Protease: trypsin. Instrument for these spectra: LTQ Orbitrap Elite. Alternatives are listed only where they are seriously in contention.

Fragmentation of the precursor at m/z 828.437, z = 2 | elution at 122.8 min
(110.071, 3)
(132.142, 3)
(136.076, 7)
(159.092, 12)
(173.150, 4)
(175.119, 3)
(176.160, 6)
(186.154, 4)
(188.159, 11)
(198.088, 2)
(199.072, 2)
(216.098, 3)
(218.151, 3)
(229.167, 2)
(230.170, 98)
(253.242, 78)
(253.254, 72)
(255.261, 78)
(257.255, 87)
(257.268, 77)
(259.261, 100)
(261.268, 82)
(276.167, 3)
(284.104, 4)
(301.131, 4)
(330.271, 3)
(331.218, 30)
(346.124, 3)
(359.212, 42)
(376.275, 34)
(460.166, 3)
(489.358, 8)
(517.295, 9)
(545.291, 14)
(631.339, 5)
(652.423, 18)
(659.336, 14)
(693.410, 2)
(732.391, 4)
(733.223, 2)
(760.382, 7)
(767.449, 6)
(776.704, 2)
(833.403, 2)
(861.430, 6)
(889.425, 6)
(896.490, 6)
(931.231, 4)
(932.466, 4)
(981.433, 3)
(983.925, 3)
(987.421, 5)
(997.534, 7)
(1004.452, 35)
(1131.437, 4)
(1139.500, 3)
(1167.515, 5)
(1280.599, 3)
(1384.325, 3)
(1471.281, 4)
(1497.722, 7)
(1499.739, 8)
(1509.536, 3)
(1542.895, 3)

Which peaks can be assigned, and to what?
136.076 = imm(Y), 159.092 = imm(W), 230.170 = tag ion, 331.218 = a1, 346.124 = internal TED, 359.212 = b1, 376.275 = y1, 460.166 = internal NTED, 489.358 = y2, 517.295 = a2, 545.291 = b2, 631.339 = a3, 652.423 = y3, 659.336 = b3, 732.391 = a4, 760.382 = b4, 767.449 = y4, 861.430 = a5, 889.425 = b5, 896.490 = y5, 987.421 = b6-NH3, 997.534 = y6, 1004.452 = b6, 1167.515 = b7, 1280.599 = b8

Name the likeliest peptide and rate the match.
(+229.16)-EWNTEDYLK(+229.16) [secure]

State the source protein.
Lectin, mannose-binding 2 (MGAL_10B082932, A0A8B6ECB0), residues 23 to 31; number of other genes with the same peptide: 1.

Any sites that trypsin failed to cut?
It has none.